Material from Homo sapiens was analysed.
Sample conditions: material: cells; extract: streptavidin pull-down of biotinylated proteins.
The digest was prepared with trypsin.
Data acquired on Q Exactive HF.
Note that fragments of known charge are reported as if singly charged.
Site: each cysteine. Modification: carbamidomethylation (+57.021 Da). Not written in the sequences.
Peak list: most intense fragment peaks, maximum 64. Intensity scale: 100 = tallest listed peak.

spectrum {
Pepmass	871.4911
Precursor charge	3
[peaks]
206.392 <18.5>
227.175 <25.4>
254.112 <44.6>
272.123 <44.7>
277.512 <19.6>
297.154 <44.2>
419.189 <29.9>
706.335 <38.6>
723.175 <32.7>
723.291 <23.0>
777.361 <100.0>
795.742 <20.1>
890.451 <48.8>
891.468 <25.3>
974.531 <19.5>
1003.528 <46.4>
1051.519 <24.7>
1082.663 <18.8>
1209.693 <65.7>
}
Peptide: ITGM[+15.9949]LLELSPAQLLLLLASEDSLR
Estimated confidence: probable, 90%
Not ruled out: none close
Chemical formula: C116H202N28O37S; Share of listed intensity explained: 47%; Cleavages seen: 6 of 23; Protein: E3 ubiquitin-protein ligase UBR5 (UBR5, O95071); Position in protein: 2416-2439
Ion assignments:
ion	m/z
PAQ internal	297.154
b4	419.189
y6	706.335
y7	777.361
y8	890.451
b9	974.531
y9	1003.528